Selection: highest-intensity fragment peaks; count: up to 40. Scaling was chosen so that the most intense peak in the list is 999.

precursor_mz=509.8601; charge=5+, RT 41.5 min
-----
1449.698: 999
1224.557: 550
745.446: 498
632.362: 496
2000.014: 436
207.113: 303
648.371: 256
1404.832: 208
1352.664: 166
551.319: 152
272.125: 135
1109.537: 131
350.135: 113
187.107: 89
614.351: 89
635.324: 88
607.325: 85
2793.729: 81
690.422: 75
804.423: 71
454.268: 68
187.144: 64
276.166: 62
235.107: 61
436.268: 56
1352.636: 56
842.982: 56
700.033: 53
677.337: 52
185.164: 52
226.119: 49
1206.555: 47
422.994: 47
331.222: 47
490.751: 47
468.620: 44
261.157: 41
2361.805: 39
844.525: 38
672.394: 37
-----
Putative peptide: SFDVPPPKIDPKDEYSQVGDRR
Match probability: 90%
Elemental formula: C112H173N31O37; Matched intensity: 58%; Bonds covered: 9 of 21; Observed mass: 2544.264 Da; Residues the ladder does not order: S1-F2, V4-P5, P6-D10, Y15-D20
Interpreted peaks:
-----
1449.698: 999 <y12>
1224.557: 550 <y10>
745.446: 498 <?>
632.362: 496 <?>
2000.014: 436 <y17>
207.113: 303 <a2>
648.371: 256 <internal-PPPKID>
1404.832: 208 <?>
1352.664: 166 <y11>
551.319: 152 <internal-PPKID>
272.125: 135 <internal-VGD>
1109.537: 131 <y9>
350.135: 113 <b3>
187.107: 89 <?>
614.351: 89 <?>
635.324: 88 <?>
607.325: 85 <?>
2793.729: 81 <?>
690.422: 75 <?>
804.423: 71 <?>
454.268: 68 <internal-PKID>
187.144: 64 <?>
276.166: 62 <?>
235.107: 61 <b2>
436.268: 56 <?>
1352.636: 56 <?>
842.982: 56 <?>
700.033: 53 <?>
677.337: 52 <?>
185.164: 52 <?>
226.119: 49 <?>
1206.555: 47 <y10-H2O>
422.994: 47 <?>
331.222: 47 <y2>
490.751: 47 <y8++>
468.620: 44 <?>
261.157: 41 <?>
2361.805: 39 <?>
844.525: 38 <?>
672.394: 37 <?>
-----

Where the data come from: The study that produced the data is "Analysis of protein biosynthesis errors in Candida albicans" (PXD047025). This one is from Candida albicans. Experimental condition: strain: T0; genotype: wild type; material: cells; medium: YPD; time: exponential phase (OD 1.0-1.5). Proteins were cut into peptides with trypsin. Data were collected on Q Exactive.